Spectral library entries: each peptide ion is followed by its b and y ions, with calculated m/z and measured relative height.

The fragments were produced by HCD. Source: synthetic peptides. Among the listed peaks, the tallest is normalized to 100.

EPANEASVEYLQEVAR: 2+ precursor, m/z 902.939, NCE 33
(175.119, 37) y_1, (227.103, 3) b_2, (298.140, 6) b_3, (345.224, 39) y_3, (412.183, 7) b_4,
(474.267, 100) y_4, (541.225, 4) b_5

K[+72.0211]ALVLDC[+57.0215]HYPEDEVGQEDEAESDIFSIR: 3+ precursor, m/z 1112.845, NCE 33
(175.119, 35) y_1, (272.160, 57) b_2, (288.203, 10) y_2, (375.235, 21) y_3, (385.245, 100) b_3,
(484.313, 23) b_4, (522.303, 15) y_4, (635.388, 29) y_5, (750.414, 14) y_6, (837.446, 40) y_7,
(966.489, 26) y_8, (1037.526, 48) y_9, (1166.569, 38) y_10, (1281.596, 52) y_11, (1410.638, 33) y_12,
(1595.718, 44) y_14

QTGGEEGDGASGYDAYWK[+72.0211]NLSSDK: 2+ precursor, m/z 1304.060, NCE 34
(147.113, 22) y_1, (262.140, 31) y_2, (349.172, 40) y_3, (436.204, 100) y_4, (663.331, 96) y_6,
(863.447, 89) y_7, (1049.526, 69) y_8, (1283.627, 33) y_10

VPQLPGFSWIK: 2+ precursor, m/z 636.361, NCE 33
(147.113, 10) y_1, (197.128, 24) b_2, (260.197, 5) y_2, (325.187, 21) b_3, (417.729, 4) y_7²⁺,
(438.271, 13) b_4, (446.276, 7) y_3, (474.271, 2) y_8²⁺, (533.308, 5) y_4, (586.827, 16) y_10²⁺,
(680.377, 3) y_5, (737.398, 6) y_6, (834.451, 100) y_7, (947.535, 26) y_8, (1075.594, 7) y_9,
(1172.646, 5) y_10